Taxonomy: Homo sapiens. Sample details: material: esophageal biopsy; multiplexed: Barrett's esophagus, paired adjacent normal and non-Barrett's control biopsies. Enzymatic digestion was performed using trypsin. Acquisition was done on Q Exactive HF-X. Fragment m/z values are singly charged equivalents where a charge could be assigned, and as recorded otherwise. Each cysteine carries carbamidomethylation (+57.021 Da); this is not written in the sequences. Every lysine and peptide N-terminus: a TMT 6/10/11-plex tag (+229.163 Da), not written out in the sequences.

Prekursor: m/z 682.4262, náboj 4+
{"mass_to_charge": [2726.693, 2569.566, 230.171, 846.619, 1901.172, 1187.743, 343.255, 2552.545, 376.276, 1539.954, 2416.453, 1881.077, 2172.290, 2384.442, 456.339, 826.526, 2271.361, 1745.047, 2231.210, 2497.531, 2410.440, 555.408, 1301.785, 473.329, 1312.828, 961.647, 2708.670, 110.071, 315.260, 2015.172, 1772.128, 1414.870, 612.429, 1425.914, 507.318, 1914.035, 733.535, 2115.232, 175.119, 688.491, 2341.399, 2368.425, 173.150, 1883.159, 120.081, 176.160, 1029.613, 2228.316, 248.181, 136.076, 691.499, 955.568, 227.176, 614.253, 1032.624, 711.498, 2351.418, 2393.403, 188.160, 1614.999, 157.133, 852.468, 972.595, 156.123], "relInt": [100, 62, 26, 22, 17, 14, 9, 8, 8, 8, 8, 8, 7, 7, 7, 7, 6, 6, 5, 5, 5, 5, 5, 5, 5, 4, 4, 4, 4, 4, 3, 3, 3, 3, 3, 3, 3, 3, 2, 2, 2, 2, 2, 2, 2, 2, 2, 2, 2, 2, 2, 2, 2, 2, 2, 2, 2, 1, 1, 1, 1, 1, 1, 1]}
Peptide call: LLVGVDEKLNPEDIKK
Conf.: confident, 99%
Close rivals: none close
Modifications: only the fixed ones | Matched intensity: 64% | From protein: ATP-citrate synthase (ACLY, P53396) | Location: 152-167 | Protein's organism: Homo sapiens
Peak labels: 230.171 tag ion, 315.260 a1, 343.255 b1, 376.276 y1, 456.339 b2, 555.408 b3, 612.429 b4, 711.498 b5, 733.535 y2, 826.526 b6, 846.619 y3, 955.568 b7, 961.647 y4, 1187.743 y6, 1301.785 y7, 1312.828 b8, 1414.870 y8, 1425.914 b9, 1539.954 b10, 1772.128 y9, 1881.077 b13, 1883.159 y10-H2O, 1901.172 y10, 2172.290 y13, 2271.361 y14, 2351.418 b15, 2384.442 y15, 2726.693 precursor